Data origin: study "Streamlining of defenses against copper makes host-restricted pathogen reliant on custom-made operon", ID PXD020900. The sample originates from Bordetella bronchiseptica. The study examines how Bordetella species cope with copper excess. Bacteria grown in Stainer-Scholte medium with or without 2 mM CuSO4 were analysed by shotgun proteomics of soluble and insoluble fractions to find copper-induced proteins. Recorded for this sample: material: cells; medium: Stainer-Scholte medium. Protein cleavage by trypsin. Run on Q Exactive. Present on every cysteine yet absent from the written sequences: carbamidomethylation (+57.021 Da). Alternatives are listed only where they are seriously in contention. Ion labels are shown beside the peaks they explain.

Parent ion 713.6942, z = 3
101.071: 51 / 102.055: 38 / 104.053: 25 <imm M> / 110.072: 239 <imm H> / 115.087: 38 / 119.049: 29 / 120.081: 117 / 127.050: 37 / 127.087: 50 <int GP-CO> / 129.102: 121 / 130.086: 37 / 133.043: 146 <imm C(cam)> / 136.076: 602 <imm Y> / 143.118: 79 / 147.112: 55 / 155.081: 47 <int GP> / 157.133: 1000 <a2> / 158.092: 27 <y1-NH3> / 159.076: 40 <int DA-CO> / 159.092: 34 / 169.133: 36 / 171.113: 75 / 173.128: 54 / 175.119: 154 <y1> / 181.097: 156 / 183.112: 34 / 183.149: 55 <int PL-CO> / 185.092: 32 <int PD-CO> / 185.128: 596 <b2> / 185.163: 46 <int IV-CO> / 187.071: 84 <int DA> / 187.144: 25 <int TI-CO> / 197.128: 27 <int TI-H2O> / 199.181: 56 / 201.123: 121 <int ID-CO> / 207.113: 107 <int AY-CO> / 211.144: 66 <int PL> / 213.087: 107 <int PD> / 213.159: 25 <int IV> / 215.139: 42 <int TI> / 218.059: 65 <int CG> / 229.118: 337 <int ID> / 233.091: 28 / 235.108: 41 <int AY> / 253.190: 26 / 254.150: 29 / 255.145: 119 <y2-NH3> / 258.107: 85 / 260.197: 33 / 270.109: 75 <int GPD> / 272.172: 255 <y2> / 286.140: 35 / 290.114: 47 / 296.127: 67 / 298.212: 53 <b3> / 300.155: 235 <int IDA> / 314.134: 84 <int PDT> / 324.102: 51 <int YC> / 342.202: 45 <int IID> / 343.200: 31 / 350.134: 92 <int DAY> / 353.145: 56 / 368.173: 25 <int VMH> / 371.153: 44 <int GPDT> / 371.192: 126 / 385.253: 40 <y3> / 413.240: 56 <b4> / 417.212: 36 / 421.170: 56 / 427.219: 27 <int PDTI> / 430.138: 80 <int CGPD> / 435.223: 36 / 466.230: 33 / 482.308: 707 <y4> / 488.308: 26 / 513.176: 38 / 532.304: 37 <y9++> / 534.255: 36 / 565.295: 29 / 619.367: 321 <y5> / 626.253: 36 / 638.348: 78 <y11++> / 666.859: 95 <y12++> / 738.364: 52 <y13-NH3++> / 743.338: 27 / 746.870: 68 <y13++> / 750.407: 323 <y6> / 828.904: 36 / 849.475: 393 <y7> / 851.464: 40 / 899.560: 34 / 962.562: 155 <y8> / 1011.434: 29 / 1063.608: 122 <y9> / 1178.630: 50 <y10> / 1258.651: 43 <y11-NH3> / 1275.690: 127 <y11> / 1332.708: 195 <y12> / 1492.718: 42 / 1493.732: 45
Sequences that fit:
1. AIIDAYCGPDTIVMHPLPR [0.99]
Formula: C95H151N25O27S2 | Bond coverage: 16 of 18 | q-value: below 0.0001 | Residues whose order the peaks leave open: A1-I2, A5-Y6